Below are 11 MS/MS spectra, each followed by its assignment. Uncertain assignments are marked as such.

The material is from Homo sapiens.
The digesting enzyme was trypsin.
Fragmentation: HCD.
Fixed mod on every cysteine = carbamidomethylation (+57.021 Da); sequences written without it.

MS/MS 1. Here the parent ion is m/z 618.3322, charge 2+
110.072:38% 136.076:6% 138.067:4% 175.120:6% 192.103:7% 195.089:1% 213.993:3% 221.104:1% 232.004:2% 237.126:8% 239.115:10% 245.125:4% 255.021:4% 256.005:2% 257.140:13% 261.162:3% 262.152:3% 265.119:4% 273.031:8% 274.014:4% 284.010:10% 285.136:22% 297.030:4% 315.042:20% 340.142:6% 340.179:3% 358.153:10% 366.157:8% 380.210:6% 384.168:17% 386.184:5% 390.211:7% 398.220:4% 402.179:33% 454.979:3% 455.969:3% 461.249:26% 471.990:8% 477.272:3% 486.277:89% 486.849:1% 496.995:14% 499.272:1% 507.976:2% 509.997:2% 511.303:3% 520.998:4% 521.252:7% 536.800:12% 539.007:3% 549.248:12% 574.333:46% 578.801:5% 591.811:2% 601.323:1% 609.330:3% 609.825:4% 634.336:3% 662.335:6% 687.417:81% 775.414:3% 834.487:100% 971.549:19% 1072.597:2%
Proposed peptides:
* YTHFLLAQSR (prob. 99%)
Matched intensity: 80%; Neutral mass: 1234.650 Da
Annotation: 834.487 (y7+) | 486.277 (y8++) | 687.417 (y6+) | 574.333 (y5+) | 110.072 (imm. H) | 402.179 (b3+) | 461.249 (y4+) | 285.136 (HF internal) | 971.549 (y8+) | 384.168 (b3-H2O+) | 257.140 (HF-CO internal) | 549.248 (b4+) | 536.800 (y9++) | 239.115 (TH internal) | 237.126 (a2+) | 521.252 (a4+) | 390.211 (y3+) | 136.076 (imm. Y) | 175.120 (y1+) | 662.335 (b5+) | 386.184 (THF internal) | 245.125 (y2-NH3+) | 609.825 (precursor-NH3++) | 398.220 (HFL internal) | 265.119 (b2+) | 634.336 (a5+) | 262.152 (y2+) | 609.330 (precursor-H2O++) | 477.272 (y8-H2O++) | 775.414 (b6+) | 261.162 (FL internal) | 511.303 (HFLL internal) | 1072.597 (y9+) | 499.272 (THFL internal) | 221.104 (TH-H2O internal)

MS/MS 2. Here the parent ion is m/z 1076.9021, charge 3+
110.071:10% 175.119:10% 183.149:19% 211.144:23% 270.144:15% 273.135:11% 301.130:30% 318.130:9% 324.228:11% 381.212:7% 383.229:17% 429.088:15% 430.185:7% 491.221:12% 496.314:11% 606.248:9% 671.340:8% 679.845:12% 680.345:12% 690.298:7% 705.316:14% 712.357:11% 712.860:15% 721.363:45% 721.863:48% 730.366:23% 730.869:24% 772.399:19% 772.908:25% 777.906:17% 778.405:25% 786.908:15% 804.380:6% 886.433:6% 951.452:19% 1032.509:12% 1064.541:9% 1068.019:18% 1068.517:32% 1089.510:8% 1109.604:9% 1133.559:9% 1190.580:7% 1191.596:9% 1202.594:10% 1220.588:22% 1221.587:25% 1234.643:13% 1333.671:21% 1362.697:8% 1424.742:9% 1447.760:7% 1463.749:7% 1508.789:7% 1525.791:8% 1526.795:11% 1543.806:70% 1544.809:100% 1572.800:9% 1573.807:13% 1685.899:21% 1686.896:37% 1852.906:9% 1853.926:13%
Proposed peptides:
* [Carbamyl]-TPAIIYSVHTMTTLIPILSTFLFEDFSK (prob. 90%)
Matched intensity: 61%; Neutral mass: 3227.684 Da
Annotation: 1544.809 (a14+) | 1543.806 (y13+) | 721.863 (b13-H2O++ 13C) | 721.363 (b13-H2O++) | 1686.896 (b15+ 13C) | 1221.587 (y10+ 13C) | 778.405 (b14-H2O++ 13C) | 772.908 (y13++ 13C) | 730.869 (b13++ 13C) | 730.366 (b13++) | 1220.588 (y10+) | 1685.899 (b15+) | 1333.671 (y11+) | 772.399 (y13++) | 777.906 (b14-H2O++) | 786.908 (b14++) | 1573.807 (b14+ 13C) | 680.345 (b12++ 13C) | 679.845 (b12++) | 1032.509 (y8+) | 324.228 (LIP internal) | 1526.795 (y13-NH3+) | 1202.594 (y10-H2O+) | 110.071 (imm. H) | 1133.559 (y9+) | 1572.800 (b14+) | 1424.742 (b25++) | 1525.791 (y13-H2O+) | 381.212 (y3+)

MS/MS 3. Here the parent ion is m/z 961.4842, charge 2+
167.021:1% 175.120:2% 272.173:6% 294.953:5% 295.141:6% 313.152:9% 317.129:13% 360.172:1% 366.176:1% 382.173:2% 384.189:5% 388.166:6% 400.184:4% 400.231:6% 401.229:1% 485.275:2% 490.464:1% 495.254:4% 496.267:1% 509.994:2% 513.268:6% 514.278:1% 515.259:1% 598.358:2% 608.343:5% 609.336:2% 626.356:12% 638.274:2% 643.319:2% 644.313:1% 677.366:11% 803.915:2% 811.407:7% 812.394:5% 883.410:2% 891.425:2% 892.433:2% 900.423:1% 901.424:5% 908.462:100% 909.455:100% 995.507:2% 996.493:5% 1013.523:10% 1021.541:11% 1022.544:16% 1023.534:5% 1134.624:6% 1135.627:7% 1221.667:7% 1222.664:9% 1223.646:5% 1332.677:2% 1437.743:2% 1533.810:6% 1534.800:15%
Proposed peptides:
* MGQAPSQSLLPPAQ[Deamidated]DQPR (prob. 60%)
* MGQAPSQ[Deamidated]SLLPPAQDQPR (prob. 35%)
* MGQAPSQSLLPPAQDQPR selected as M+1 (prob. 5%)
Neutral mass: 1920.954 Da
Annotation (first sequence): 909.455 (y8+) | 1022.544 (y9+) | 1534.800 (y14+) | 317.129 (b3+) | 626.356 (PSQSLL internal) | 1013.523 (b10+) | 313.152 (PSQ internal) | 1222.664 (y11+) | 1135.627 (y10+) | 400.231 (y3+) | 388.166 (b4+) | 513.268 (PSQSL internal) | 272.173 (y2+) | 295.141 (PSQ-H2O internal) | 996.493 (b10-NH3+) | 812.394 (y7+) | 384.189 (QAPS internal) | 400.184 (PSQS internal) | 175.120 (y1+) | 1437.743 (y13+) | 883.410 (b9-NH3+) | 892.433 (y8-NH3+) | 995.507 (b10-H2O+) | 891.425 (y8-H2O+) | 1332.677 (y12-H2O+) | 900.423 (b9+) | 644.313 (y5+) | 515.259 (y4+) | 360.172 (a4+)

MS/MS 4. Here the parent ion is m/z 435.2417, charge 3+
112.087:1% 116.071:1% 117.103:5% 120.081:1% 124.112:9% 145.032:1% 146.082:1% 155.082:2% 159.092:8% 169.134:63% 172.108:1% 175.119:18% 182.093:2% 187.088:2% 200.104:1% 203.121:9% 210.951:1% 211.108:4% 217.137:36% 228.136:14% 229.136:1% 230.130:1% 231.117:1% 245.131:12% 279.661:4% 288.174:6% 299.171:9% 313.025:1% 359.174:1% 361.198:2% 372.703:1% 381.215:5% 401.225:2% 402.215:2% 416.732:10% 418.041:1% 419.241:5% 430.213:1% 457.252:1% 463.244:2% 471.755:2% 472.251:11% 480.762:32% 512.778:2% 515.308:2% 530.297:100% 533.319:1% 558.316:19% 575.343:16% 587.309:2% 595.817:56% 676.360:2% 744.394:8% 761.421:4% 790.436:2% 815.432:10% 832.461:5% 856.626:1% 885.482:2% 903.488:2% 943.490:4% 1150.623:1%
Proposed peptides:
* LMVQAWPFRR (prob. 99%)
Matched intensity: 74%; Neutral mass: 1302.703 Da
Annotation: 530.297 (y8++) | 595.817 (y9++) | 217.137 (a2+) | 480.762 (y7++) | 558.316 (y4-NH3+) | 175.119 (y1+) | 575.343 (y4+) | 228.136 (VQ internal) | 245.131 (b2+) | 815.432 (y6-NH3+) | 416.732 (y6++) | 299.171 (VQA internal) | 203.121 (MV-CO internal) | 159.092 (imm. W) | 744.394 (y5-NH3+) | 288.174 (y4++) | 381.215 (y5++) | 832.461 (y6+) | 943.490 (y7-NH3+) | 761.421 (y5+) | 279.661 (y4-NH3++) | 587.309 (y9-NH3++) | 200.104 (QA internal) | 172.108 (QA-CO internal) | 120.081 (imm. F) | 359.174 (MVQ internal) | 430.213 (MVQA internal) | 112.087 (imm. R-NH3) | 231.117 (MV internal) | 372.703 (y5-NH3++)

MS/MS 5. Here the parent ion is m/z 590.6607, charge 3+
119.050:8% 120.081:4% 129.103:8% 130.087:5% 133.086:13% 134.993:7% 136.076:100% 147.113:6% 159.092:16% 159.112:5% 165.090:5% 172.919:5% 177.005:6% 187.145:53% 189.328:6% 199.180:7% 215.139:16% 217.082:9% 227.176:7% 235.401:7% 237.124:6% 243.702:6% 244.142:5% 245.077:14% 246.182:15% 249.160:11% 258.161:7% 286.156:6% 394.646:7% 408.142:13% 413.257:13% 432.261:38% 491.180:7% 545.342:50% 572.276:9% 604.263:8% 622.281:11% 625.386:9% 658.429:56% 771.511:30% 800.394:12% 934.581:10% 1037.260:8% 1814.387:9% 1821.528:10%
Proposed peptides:
* TLDEYLTYLLLWVK (prob. 99%)
Matched intensity: 75%; Neutral mass: 1768.960 Da
Annotation: 136.076 (imm. Y) | 658.429 (y5+) | 187.145 (a2+) | 545.342 (y4+) | 432.261 (y3+) | 771.511 (y6+) | 159.092 (imm. W) | 215.139 (b2+) | 246.182 (y2+) | 245.077 (DE internal) | 413.257 (LLW internal) | 408.142 (DEY internal) | 622.281 (b5+) | 934.581 (y7+) | 217.082 (DE-CO internal) | 129.103 (y1-H2O+) | 604.263 (b5-H2O+) | 258.161 (WV-CO internal) | 227.176 (LL internal) | 199.180 (LL-CO internal) | 286.156 (WV internal) | 147.113 (y1+) | 130.087 (y1-NH3+)

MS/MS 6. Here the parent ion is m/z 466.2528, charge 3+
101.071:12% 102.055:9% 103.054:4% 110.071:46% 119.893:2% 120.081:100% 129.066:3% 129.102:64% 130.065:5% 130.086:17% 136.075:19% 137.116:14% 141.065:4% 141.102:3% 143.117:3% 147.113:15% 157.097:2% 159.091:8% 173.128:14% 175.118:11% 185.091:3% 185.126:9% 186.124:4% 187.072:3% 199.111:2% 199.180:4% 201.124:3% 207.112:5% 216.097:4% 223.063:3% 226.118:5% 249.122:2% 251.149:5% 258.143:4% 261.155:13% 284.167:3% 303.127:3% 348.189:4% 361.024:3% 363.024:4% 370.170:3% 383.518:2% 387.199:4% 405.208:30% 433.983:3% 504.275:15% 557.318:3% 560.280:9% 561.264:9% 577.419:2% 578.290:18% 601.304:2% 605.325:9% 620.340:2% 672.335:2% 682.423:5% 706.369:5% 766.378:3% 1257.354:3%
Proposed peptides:
* KFTNSLTTVGSNK (prob. 99%)
Matched intensity: 60%; Neutral mass: 1395.737 Da
Annotation: 120.081 (imm. F) | 129.102 (y1-H2O+) | 405.208 (y4+) | 578.290 (b5+) | 130.086 (y1-NH3+) | 147.113 (y1+) | 504.275 (y5+) | 173.128 (SL-CO internal) | 261.155 (y2+) | 561.264 (b5-NH3+) | 605.325 (y6+) | 560.280 (b5-H2O+) | 706.369 (y7+) | 216.097 (TN internal) | 387.199 (y4-H2O+) | 258.143 (TVG internal) | 348.189 (y3+) | 303.127 (TNS internal) | 201.124 (SL internal) | 157.097 (VG internal) | 249.122 (FT internal)

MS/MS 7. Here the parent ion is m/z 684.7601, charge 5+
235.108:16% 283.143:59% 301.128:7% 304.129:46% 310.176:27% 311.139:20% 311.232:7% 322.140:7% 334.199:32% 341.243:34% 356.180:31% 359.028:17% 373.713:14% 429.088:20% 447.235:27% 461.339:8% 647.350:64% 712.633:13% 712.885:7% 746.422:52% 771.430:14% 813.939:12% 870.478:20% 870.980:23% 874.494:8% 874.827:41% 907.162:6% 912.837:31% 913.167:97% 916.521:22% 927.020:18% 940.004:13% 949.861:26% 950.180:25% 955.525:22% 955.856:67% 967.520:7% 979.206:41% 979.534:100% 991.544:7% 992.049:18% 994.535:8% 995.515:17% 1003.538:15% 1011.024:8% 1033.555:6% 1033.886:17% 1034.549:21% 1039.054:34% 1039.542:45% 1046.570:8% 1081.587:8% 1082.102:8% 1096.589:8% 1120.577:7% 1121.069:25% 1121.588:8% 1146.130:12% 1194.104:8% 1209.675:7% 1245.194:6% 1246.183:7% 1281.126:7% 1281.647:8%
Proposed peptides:
* SSFYAQDALRLWEIIYRYVEGIVSLHYK (prob. 99%)
Matched intensity: 51%; Neutral mass: 3418.764 Da
Annotation: 979.534 (y24+++ 13C) | 913.167 (y22+++ 13C) | 955.856 (y23+++ 13C) | 647.350 (y5+) | 746.422 (y6+) | 304.129 (b3-H2O+) | 979.206 (y24+++) | 912.837 (y22+++) | 310.176 (y2+) | 447.235 (y3+) | 870.980 (y14++ 13C) | 955.525 (y23+++) | 916.521 (y8+) | 870.478 (y14++) | 927.020 (y15++) | 1033.886 (y25+++ 13C) | 373.713 (y6++) | 813.939 (y13++) | 874.494 (y21+++) | 322.140 (b3+) | 991.544 (y16++) | 1033.555 (y25+++)

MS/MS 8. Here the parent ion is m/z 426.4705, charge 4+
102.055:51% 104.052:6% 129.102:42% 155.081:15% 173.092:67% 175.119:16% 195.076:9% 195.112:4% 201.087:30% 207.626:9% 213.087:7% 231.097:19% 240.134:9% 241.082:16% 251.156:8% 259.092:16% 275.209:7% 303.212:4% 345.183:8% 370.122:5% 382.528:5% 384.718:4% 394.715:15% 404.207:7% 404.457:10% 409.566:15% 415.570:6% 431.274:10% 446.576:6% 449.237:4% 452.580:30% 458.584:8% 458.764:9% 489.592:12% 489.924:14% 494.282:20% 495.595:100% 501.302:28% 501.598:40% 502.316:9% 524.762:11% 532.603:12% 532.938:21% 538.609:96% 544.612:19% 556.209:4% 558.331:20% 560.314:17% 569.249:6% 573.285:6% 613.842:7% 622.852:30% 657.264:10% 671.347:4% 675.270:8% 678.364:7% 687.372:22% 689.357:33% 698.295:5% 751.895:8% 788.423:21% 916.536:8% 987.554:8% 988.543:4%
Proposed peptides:
* AEEEEKAKVEEQKR (prob. 99%)
Matched intensity: 50%; Neutral mass: 1701.853 Da
Annotation: 173.092 (a2+) | 102.055 (imm. E) | 501.598 (y12+++) | 689.357 (y5+) | 622.852 (y10++) | 201.087 (b2+) | 687.372 (y11++) | 788.423 (y6+) | 558.331 (y9++) | 494.282 (y8++) | 544.612 (y13+++) | 231.097 (EE-CO internal) | 560.314 (y4+) | 259.092 (EE internal) | 241.082 (EE-H2O internal) | 175.119 (y1+) | 394.715 (y6++) | 431.274 (y3+) | 458.764 (y7++) | 207.626 (y3-NH3++) | 987.554 (y8+) | 751.895 (y12++) | 345.183 (y5++) | 458.584 (y11+++) | 678.364 (y11-H2O++) | 613.842 (y10-H2O++) | 415.570 (y10+++) | 698.295 (b6-H2O+) | 303.212 (y2+) | 671.347 (y5-H2O+)

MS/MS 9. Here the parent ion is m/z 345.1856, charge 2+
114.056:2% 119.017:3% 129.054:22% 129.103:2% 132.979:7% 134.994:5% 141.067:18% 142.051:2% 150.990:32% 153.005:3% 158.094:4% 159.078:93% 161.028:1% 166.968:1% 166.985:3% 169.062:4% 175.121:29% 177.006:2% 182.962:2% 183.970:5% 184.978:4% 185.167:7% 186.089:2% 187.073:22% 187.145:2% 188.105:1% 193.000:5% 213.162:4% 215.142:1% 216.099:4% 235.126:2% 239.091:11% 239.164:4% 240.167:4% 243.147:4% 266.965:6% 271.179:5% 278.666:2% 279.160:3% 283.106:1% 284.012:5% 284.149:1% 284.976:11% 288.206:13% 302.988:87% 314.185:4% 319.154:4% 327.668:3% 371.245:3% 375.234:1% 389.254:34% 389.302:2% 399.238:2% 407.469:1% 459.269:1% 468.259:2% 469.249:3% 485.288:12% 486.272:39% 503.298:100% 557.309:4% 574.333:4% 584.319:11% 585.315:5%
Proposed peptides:
* DANTIR (prob. 99%)
Matched intensity: 56%; Neutral mass: 688.357 Da
Annotation: 503.298 (y4+) | 159.078 (a2+) | 486.272 (y4-NH3+) | 389.254 (y3+) | 175.121 (y1+) | 187.073 (b2+) | 288.206 (y2+) | 485.288 (y4-H2O+) | 271.179 (y2-NH3+) | 169.062 (b2-H2O+) | 557.309 (y5-NH3+) | 243.147 (y4-H2O++) | 574.333 (y5+) | 216.099 (NT internal) | 158.094 (y1-NH3+) | 371.245 (y3-H2O+) | 279.160 (y5-NH3++) | 187.145 (TI-CO internal) | 186.089 (AN internal) | 278.666 (y5-H2O++) | 283.106 (b3-H2O+) | 188.105 (NT-CO internal) | 215.142 (TI internal)

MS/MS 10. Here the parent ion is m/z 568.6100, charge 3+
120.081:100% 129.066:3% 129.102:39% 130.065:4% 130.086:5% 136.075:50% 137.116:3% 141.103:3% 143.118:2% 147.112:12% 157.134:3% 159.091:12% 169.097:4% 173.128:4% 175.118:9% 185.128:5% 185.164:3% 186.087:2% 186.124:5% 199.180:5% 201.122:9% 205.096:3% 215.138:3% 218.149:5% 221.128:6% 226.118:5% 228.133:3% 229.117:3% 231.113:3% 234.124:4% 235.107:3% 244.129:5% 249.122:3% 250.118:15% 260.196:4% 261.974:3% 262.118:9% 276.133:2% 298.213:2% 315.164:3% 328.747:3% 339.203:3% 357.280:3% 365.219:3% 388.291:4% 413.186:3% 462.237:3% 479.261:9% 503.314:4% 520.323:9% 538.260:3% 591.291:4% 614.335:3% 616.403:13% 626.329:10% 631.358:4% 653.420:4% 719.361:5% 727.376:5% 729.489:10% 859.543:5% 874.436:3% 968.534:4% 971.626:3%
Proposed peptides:
* FKDFYQ[Deamidated]FTFNFAK (prob. 80%)
* FKDFYQFTFNFAK selected as M+1 (prob. 15%)
Neutral mass: 1702.808 Da
Annotation (first sequence): 120.081 (imm. F) | 136.075 (imm. Y) | 129.102 (y1-H2O+) | 147.112 (y1+) | 626.329 (y5+) | 479.261 (y4+) | 262.118 (FN internal) | 201.122 (y2-NH3+) | 221.128 (FT-CO internal) | 727.376 (y6+) | 130.086 (y1-NH3+) | 244.129 (KD internal) | 218.149 (y2+) | 234.124 (FN-CO internal) | 538.260 (b4+) | 365.219 (y3+) | 462.237 (y4-NH3+) | 874.436 (y7+) | 231.113 (FT-H2O internal) | 249.122 (FT internal)

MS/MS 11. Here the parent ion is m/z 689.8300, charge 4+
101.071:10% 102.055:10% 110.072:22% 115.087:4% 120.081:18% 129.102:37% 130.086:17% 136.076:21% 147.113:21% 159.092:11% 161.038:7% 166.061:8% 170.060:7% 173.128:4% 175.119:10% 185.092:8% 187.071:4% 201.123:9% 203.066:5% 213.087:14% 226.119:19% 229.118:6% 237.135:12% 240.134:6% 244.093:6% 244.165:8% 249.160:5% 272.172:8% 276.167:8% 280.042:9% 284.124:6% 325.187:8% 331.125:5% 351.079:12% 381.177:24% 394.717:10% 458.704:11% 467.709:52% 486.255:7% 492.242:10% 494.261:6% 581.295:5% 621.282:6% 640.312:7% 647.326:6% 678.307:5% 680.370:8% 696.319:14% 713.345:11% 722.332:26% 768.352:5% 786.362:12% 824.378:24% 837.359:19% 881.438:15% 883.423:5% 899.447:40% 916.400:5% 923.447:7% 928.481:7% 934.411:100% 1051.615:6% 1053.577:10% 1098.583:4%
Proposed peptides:
* EGVQKEDIPPADLSDQVPDTESETR selected as M+1 (prob. 90%)
Matched intensity: 56%; Neutral mass: 2755.291 Da (M+1 peak)
Annotation: 934.411 (y8+) | 467.709 (y8++) | 899.447 (b8+) | 722.332 (y6+) | 381.177 (PPAD internal) | 837.359 (y7+) | 881.438 (b8-H2O+) | 213.087 (PD internal) | 786.362 (b7+) | 458.704 (y8-H2O++) | 175.119 (y1+) | 492.242 (y4+) | 101.071 (imm. Q) | 102.055 (a1+) | 201.123 (LS internal) | 185.092 (PD-CO internal) | 325.187 (QVP internal) | 276.167 (y2+) | 486.255 (KEDI internal) | 640.312 (b12++) | 229.118 (DI internal) | 494.261 (PPADL internal) | 284.124 (PAD internal) | 621.282 (y5+) | 244.093 (DQ internal) | 203.066 (SD internal) | 768.352 (b7-H2O+) | 581.295 (PPADLS internal) | 331.125 (SDQ internal) | 916.400 (y8-H2O+) | 173.128 (LS-CO internal) | 187.071 (b2+)